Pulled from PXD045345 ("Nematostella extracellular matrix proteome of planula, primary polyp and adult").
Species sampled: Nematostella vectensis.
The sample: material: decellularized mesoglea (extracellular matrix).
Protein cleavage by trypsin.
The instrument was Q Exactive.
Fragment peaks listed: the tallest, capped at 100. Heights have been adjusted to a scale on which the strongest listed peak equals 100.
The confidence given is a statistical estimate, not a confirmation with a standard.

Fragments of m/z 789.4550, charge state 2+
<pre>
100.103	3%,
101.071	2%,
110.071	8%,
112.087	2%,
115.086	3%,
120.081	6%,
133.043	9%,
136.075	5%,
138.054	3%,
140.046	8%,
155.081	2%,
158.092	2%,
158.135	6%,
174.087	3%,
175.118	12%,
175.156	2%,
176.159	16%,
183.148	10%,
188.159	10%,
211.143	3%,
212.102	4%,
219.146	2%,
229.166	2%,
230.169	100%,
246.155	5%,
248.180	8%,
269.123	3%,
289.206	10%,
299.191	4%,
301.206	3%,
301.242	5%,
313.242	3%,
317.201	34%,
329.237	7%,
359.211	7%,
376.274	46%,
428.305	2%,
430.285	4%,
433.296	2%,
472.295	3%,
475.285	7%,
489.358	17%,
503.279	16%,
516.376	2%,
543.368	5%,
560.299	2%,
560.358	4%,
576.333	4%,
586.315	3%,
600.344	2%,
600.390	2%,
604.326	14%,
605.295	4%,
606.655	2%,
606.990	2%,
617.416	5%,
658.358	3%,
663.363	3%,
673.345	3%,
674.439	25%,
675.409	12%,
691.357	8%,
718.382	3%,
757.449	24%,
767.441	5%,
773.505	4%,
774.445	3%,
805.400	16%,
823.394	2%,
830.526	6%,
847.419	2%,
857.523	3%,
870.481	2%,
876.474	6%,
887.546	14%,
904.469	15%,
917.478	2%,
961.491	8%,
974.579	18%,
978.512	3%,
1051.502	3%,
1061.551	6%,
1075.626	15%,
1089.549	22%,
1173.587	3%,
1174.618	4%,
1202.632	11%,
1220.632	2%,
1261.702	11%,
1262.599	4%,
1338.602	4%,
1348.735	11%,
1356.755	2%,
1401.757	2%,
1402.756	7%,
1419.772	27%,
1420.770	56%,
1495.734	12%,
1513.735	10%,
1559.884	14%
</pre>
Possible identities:
1. [TMT6plex]-SWTSGGVGQIK[TMT6plex] (99%)
Precursor mass error: -1.5 ppm
Residues whose order the peaks leave open: none
Fragment assignments: 230.169 intact tag | 376.274 y1 | 317.201 b1 | 674.439 y4 | 1089.549 b9 | 974.579 y8 | 489.358 y2 | 503.279 b2 | 805.400 b6 | 904.469 b7 | 1075.626 y9 | 887.546 y7 | 604.326 b3 | 1261.702 y10 | 1202.632 b10 | 289.206 a1 | 961.491 b8 | 691.357 b4 | 475.285 a2 | 876.474 a7 | 830.526 y6 | 1061.551 a9 | 617.416 y3 | 576.333 a3 | 773.505 y5 | 586.315 b3-H2O | 663.363 a4 | 673.345 b4-H2O | 101.071 Imm-Q | 600.390 y3-NH3